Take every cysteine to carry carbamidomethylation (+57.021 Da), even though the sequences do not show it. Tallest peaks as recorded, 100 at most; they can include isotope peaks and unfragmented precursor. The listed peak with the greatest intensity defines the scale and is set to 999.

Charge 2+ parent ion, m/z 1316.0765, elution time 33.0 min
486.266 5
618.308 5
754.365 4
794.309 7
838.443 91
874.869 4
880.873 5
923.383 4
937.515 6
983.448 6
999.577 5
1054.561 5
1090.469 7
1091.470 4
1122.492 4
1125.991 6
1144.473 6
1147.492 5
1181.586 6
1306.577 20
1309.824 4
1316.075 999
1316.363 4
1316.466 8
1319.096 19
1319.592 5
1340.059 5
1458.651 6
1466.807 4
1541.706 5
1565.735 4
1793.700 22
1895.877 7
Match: MYQGGEAGGPAAGGMDEDVPPSAGGAGPK (0.90)
Mods: none | Elemental formula: C109H167N31O41S2 | Calculated monoisotopic mass: 2630.1377 Da | Mass error: +0.3 ppm | Cleavages seen: 8 of 28 | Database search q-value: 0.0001 | From protein: Heat shock 70 kDa protein 3 (HSP70-3, O65719) | Measured neutral mass: 2630.138 Da | Residues the ladder does not order: M1-E6, A7-G8, G9-A12, G14-D16, E17-D18, P20-A23, G24-K29
Matched peaks:
486.266 → y6
794.309 → b8
838.443 → y10
937.515 → y11
983.448 → y23²⁺
1090.469 → b12
1091.470 → b12 M+1
1147.492 → b13
1181.586 → y13
1316.075 → prec²⁺
1541.706 → y17
1793.700 → b19

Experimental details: Organism(s): Arabidopsis thaliana. Conditions of this sample: extract: IgG bead affinity purification, in-gel tryptic digest. The peptides come from proteins digested with trypsin. Spectrometer: maXis.